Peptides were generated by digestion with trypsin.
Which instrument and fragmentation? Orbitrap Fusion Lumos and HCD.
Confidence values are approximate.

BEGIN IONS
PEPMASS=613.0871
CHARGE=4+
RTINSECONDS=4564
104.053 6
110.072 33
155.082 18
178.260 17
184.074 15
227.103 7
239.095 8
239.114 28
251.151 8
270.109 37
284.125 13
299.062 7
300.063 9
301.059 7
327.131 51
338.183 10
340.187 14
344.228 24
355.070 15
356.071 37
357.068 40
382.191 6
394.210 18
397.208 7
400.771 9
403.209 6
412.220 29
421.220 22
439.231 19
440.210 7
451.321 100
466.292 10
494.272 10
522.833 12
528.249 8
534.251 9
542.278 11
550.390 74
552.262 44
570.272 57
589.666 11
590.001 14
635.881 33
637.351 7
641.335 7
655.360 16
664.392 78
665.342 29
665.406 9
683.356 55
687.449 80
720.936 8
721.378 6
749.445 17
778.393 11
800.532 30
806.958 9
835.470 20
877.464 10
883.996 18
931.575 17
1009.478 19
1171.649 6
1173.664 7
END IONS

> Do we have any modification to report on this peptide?
Yes, record a TMTpro tag on K20.

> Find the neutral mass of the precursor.
The m/z less the proton mass (1.00728), all multiplied by 4, is 2448.319 Da.

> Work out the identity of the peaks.
  451.321 y(1) +K[TMTpro]
  550.390 y(2) +V
  687.449 y(3) +H
  344.228 y(3)(2+)
  800.532 y(4) +L
  400.771 y(4)(2+)
  931.575 y(5) +M
  466.292 y(5)(2+)
  522.833 y(6)(2+) +L
  635.881 y(8)(2+) +PE
  664.392 y(9)(2+) +G
  720.936 y(10)(2+) +I
  749.445 y(11)(2+) +G
  806.958 y(12)(2+) +D
  835.470 y(13)(2+) +G
  883.996 y(14)(2+) +P
  589.666 y(14)(3+)
  239.114 b(2) +HT
  338.183 b(3) +V
  439.231 b(4) +T
  570.272 b(5) +M
  683.356 b(6) +I
  1009.478 b(10)
  421.220 b(4)-18
  552.262 b(5)-18
  665.342 b(6)-18
  542.278 a(5)
  655.360 a(6)
  155.082 internal PG
  227.103 internal PE
  251.151 internal LH
  270.109 internal PGD
  284.125 internal GPE
  327.131 internal PGDG
  340.187 internal PEL
  382.191 internal MLH
  397.208 internal IGPE
  104.053 imm M
  110.072 imm H
  590.001 y(14)(3+) iso1

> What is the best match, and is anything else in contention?
HTVTMIPGDGIGPELMLHVK[TMTpro]
Chance of being right: 0.99

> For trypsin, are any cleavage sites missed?
No missed cleavages.